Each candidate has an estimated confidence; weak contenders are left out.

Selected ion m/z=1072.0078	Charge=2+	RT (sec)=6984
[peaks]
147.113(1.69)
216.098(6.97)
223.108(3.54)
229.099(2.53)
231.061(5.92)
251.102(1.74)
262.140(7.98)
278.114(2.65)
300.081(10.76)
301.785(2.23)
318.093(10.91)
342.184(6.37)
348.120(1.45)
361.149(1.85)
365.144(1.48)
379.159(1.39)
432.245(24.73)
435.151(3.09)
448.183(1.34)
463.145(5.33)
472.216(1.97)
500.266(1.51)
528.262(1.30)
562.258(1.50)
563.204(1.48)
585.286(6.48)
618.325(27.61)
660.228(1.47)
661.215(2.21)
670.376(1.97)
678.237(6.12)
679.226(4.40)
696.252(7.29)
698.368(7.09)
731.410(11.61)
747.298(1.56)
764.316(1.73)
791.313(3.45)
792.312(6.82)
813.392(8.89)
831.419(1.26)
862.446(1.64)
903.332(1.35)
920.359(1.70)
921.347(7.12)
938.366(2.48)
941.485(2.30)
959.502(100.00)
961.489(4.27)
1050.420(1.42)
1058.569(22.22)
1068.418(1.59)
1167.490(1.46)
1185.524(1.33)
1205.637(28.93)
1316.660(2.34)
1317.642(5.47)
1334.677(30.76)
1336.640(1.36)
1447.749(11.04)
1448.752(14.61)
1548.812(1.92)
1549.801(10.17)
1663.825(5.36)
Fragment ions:
147.113 → y1+
262.140 → y2+
432.245 → y4+
618.325 → y5+
731.410 → y6+
862.446 → y7+
959.502 → y8+
1058.569 → y9+
1205.637 → y10+
1334.677 → y11+
1447.749 → y12+
1548.812 → y13+
231.061 → b2+
318.093 → b3+
696.252 → b6+
938.366 → b8+
941.485 → y8-H2O+
1316.660 → y11-H2O+
1317.642 → y11-NH3+
300.081 → b3-H2O+
463.145 → b4-H2O+
678.237 → b6-H2O+
679.226 → b6-NH3+
791.313 → b7-H2O+
792.312 → b7-NH3+
920.359 → b8-H2O+
921.347 → b8-NH3+
1068.418 → b9-NH3+
1167.490 → b10-NH3+
216.098 → internal-NT
223.108 → internal-SY-CO
229.099 → internal-PM
251.102 → internal-SY
278.114 → internal-YN
342.184 → internal-PML
361.149 → internal-YNT-H2O
365.144 → internal-SYN
379.159 → internal-YNT
472.216 → internal-WGID
528.262 → internal-PMLW
585.286 → internal-PMLWG
698.368 → internal-PMLWGI
1448.752 → y12+ iso1
Rank 1: DDSYNTLEFVPMLWGIDK
Certainty: 99%
PTMs: none | Molecular formula: C98H143N21O31S | Calculated mass: 2141.9980 Da | Mass error: +1.4 ppm | Bond coverage: 14 of 17 | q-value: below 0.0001 | Taxon: Sordaria macrospora | Order taken from the database: Y4-N5, G15-I16

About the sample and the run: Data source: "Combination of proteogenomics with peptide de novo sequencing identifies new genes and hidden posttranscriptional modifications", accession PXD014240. Taxon: Sordaria macrospora. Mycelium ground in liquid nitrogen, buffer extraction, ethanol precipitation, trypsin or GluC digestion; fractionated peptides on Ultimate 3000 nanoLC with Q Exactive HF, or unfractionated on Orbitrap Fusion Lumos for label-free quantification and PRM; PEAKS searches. Sample details: strain: R19027 (wild type); genotype: wild type; genome: PRJNA391581; material: mycelium; time: 7 days; medium: BMM liquid medium; method: trypsin digestion, pH 8. Proteins were proteolysed with trypsin.